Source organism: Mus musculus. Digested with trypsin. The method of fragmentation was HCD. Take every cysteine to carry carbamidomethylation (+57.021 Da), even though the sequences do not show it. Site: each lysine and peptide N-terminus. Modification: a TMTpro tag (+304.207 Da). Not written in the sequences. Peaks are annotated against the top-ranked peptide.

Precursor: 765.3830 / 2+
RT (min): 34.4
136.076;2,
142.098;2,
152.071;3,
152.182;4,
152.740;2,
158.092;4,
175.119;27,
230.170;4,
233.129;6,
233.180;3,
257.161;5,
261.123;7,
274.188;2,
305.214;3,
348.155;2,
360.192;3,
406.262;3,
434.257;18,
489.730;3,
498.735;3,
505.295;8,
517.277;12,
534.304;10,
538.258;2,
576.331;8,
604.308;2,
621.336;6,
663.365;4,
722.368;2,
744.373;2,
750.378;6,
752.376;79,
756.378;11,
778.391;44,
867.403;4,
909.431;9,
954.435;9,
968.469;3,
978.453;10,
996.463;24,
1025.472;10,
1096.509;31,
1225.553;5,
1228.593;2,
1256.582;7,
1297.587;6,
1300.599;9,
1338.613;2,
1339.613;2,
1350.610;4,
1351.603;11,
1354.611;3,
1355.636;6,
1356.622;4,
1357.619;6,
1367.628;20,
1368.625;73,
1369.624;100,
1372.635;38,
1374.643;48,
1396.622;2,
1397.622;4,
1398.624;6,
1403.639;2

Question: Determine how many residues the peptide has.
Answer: Length: 11 residues.

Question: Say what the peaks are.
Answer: 752.376 -> y6 | 778.391 -> b5 | 1096.509 -> y10 | 175.119 -> y1 | 996.463 -> b7 | 434.257 -> b1 | 517.277 -> y4-NH3 | 756.378 -> prec-H2O^2 | 1025.472 -> y9 | 534.304 -> y4 | 978.453 -> b7-H2O | 909.431 -> b6 | 954.435 -> y8 | 505.295 -> b2 | 576.331 -> b3 | 261.123 -> int(PY) | 1256.582 -> b9 | 1355.636 -> b10 | 233.129 -> int(PY-CO) | 621.336 -> y5 | 257.161 -> y2-NH3 | 663.365 -> b4 | 867.403 -> y7 | 158.092 -> y1-NH3 | 406.262 -> a1 | 968.469 -> a7 | 360.192 -> int(PYV) | 305.214 -> intact tag | 274.188 -> y2 | 136.076 -> immonium Y | 604.308 -> y5-NH3 | 348.155 -> int(SPY)

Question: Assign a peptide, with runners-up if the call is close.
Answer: EAASDMSPYVR, 0.99